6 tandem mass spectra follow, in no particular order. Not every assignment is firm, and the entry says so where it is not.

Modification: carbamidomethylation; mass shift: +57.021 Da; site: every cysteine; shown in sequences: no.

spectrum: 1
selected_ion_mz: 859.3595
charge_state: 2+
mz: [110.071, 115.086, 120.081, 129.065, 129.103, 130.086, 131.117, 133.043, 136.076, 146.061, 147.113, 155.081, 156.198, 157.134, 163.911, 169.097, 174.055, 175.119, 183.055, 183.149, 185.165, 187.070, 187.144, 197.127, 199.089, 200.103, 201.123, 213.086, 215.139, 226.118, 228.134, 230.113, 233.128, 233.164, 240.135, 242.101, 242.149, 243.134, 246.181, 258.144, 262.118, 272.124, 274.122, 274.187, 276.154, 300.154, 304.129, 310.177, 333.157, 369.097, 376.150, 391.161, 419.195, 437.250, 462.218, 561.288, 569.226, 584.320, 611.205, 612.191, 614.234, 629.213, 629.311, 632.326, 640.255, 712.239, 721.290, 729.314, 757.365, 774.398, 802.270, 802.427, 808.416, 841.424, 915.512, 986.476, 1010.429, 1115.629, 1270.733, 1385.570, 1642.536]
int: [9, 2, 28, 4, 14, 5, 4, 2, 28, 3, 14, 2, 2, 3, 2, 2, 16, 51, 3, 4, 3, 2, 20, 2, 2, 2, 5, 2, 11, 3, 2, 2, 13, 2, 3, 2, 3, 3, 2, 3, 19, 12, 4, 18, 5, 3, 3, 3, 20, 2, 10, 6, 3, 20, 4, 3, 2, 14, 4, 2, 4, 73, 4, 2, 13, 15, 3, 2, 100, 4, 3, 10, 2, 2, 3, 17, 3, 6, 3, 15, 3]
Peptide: unidentified

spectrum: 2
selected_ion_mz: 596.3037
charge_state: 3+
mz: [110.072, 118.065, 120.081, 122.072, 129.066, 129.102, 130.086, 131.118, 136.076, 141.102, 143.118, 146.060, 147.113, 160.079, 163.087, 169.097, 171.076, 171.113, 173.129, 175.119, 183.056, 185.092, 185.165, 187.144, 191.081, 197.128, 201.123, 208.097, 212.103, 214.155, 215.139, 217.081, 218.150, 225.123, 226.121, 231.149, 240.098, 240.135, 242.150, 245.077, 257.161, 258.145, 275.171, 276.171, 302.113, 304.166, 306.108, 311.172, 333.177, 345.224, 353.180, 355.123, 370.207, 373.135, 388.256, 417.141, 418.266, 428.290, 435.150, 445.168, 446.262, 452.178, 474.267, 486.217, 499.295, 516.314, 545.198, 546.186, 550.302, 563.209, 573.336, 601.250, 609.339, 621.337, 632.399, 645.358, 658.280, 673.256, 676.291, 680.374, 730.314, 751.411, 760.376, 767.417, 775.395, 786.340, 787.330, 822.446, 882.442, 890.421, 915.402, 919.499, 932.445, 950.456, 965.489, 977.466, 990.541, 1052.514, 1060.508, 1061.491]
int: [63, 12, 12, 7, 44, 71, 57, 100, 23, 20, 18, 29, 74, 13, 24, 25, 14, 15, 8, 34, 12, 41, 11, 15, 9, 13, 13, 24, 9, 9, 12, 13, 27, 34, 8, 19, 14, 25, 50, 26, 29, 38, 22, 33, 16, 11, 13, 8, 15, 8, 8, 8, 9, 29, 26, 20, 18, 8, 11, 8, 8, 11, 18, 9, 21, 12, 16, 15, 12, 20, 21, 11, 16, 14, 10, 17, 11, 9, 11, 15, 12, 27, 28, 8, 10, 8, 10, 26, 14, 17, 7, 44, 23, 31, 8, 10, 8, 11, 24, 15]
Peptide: none found

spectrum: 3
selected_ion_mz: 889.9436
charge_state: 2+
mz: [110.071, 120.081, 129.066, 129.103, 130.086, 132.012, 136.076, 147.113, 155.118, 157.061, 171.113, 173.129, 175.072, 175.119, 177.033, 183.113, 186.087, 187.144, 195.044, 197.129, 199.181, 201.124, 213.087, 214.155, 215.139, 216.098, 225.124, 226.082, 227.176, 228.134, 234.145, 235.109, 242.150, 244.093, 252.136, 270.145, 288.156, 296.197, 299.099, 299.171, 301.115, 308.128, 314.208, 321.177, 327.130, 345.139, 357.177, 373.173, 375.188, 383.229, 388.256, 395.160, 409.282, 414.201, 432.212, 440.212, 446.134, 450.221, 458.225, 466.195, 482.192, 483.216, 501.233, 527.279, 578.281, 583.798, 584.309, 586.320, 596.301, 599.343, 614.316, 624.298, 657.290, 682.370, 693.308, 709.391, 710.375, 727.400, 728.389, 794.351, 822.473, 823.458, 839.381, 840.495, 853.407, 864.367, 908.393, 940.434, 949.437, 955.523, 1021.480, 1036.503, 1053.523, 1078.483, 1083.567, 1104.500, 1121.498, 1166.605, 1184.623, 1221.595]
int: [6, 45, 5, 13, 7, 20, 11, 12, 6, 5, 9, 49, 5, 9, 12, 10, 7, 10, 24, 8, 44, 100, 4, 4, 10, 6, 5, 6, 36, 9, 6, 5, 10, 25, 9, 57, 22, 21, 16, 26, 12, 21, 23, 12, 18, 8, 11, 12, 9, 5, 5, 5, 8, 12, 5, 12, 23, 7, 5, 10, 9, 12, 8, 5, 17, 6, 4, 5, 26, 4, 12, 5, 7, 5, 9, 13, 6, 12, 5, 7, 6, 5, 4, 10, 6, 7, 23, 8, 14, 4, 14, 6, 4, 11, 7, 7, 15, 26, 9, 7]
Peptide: IENGSLLGWEYICPK 70%
Explained peaks:
y1-H2O: 129.103
y1-NH3: 130.086
Y immonium: 136.076
y1: 147.113
a2: 215.139
b2-H2O: 225.124
b3: 357.177
b4: 414.201
b5-H2O: 483.216
b5: 501.233
a6: 586.320
b6-H2O: 596.301
b6: 614.316
b7-H2O: 709.391
b7-NH3: 710.375
b7: 727.400

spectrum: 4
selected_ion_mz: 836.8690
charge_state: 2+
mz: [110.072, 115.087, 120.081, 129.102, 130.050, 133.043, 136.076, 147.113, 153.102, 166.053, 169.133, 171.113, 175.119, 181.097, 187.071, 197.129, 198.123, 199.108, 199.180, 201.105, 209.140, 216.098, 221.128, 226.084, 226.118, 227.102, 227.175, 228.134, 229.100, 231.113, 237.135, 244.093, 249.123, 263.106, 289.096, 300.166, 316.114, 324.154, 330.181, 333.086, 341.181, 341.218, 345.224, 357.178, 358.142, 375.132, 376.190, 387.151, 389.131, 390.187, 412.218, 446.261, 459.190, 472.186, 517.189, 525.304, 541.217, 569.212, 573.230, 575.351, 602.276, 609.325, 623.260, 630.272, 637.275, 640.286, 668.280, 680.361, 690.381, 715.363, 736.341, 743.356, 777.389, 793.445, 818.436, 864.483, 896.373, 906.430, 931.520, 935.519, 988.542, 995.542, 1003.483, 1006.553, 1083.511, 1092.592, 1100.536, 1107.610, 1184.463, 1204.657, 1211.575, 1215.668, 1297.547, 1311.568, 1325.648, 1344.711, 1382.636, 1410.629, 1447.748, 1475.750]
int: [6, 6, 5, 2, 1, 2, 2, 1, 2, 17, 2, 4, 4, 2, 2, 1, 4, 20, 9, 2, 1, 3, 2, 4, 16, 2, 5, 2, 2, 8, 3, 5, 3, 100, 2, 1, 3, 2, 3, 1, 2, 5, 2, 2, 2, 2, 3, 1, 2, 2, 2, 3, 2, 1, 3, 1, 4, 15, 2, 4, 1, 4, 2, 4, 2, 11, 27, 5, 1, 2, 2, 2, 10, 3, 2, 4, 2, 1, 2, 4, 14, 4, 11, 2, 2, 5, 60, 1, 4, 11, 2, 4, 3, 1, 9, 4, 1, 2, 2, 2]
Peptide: no confident match

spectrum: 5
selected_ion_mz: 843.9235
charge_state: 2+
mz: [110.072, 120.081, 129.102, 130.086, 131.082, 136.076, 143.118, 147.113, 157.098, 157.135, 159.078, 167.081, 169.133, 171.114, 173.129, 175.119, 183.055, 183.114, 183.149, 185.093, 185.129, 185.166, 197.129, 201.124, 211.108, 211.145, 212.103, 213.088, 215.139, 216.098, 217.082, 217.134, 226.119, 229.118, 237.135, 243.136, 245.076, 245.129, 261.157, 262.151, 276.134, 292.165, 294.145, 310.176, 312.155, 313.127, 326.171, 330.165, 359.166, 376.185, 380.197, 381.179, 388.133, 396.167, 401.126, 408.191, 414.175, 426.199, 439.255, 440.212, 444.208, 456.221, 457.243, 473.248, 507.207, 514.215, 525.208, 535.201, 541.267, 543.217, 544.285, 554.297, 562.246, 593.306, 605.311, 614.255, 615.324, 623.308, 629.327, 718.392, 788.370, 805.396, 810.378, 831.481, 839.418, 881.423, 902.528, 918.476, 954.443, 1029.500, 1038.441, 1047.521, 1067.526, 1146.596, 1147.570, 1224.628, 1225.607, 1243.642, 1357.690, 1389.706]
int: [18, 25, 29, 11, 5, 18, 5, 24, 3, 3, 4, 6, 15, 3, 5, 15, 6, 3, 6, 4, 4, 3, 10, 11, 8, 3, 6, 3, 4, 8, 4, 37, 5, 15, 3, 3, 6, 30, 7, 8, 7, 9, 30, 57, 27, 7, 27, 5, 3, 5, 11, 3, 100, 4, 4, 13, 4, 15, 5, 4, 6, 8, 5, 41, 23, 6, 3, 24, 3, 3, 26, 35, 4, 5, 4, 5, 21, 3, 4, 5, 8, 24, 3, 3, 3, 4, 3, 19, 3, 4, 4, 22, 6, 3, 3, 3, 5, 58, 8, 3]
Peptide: no confident match

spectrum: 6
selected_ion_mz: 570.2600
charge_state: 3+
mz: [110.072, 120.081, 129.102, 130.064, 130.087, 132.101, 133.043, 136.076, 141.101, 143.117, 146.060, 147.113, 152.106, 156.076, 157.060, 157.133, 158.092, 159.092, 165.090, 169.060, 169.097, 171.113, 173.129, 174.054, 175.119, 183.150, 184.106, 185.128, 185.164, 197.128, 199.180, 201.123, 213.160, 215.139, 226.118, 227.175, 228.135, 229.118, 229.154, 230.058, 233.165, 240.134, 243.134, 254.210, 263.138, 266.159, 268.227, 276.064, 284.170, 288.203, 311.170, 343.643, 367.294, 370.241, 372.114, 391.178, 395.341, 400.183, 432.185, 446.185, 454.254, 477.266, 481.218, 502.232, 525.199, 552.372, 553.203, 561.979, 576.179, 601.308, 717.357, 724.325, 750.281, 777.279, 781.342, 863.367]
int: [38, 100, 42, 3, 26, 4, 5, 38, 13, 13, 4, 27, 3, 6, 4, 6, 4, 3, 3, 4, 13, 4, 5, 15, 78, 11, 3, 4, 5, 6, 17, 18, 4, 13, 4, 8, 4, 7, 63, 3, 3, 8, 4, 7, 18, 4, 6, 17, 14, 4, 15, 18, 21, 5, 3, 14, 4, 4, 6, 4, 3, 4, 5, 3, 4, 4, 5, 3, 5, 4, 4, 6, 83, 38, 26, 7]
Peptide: no confident match

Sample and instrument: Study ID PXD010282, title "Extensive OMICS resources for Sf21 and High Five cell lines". Organisms in this study: Spodoptera frugiperda and Trichoplusia ni. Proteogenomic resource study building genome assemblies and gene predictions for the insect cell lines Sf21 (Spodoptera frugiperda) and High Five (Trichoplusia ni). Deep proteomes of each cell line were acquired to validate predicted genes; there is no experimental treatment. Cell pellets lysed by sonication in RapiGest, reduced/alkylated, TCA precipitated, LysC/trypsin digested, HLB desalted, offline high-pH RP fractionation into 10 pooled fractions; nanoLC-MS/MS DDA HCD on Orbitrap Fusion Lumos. Protease used: trypsin. Note that fragments of known charge are reported as if singly charged.